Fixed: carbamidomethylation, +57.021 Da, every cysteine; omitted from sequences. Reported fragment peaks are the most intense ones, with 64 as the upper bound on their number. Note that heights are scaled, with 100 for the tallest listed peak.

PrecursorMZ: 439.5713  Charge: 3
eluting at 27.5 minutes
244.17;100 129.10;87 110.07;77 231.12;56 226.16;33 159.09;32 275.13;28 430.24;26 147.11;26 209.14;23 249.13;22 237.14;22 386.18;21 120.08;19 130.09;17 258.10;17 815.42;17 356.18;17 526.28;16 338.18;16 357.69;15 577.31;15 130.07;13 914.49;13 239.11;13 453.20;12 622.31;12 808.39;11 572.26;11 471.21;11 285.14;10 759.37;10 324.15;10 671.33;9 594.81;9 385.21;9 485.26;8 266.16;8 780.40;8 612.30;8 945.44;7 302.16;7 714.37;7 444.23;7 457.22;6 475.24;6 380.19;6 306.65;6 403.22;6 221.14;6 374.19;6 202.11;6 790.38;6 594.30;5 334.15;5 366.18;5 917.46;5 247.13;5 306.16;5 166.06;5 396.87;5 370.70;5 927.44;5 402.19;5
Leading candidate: KHHVTHFWPK
Certainty: confident
Error: -1.3 ppm | Share of listed intensity explained: 74% | Bond coverage: 9 of 9 | From protein: Thyroid hormone receptor beta (THRB, P10828) | Location: 411-420 | Neutral mass: 1315.692 Da | Order taken from the database: none
Ion assignments: 110.07 imm(H); 120.08 imm(F); 129.10 y1-H2O; 130.09 y1-NH3; 147.11 y1; 159.09 imm(W); 209.14 internal-HV-CO; 226.16 y2-H2O; 237.14 internal-HV; 239.11 internal-TH; 244.17 y2; 247.13 internal-HH-CO; 249.13 b2-NH3; 266.16 b2; 275.13 internal-HH; 285.14 internal-HF; 306.16 internal-FW-CO; 334.15 internal-FW; 338.18 internal-HVT; 357.69 y5^2; 370.70 b6^2; 374.19 internal-HHV; 385.21 b3-H2O; 386.18 internal-THF; 396.87 y9^3; 403.22 b3; 430.24 y3; 444.23 b7^2; 471.21 internal-HFW; 475.24 internal-HHVT; 485.26 b4-NH3; 526.28 y8^2; 572.26 internal-THFW; 577.31 y4; 594.81 y9^2; 714.37 y5; 815.42 y6; 914.49 y7

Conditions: Sample from Homo sapiens. Digested with trypsin. Precursors were fragmented using HCD.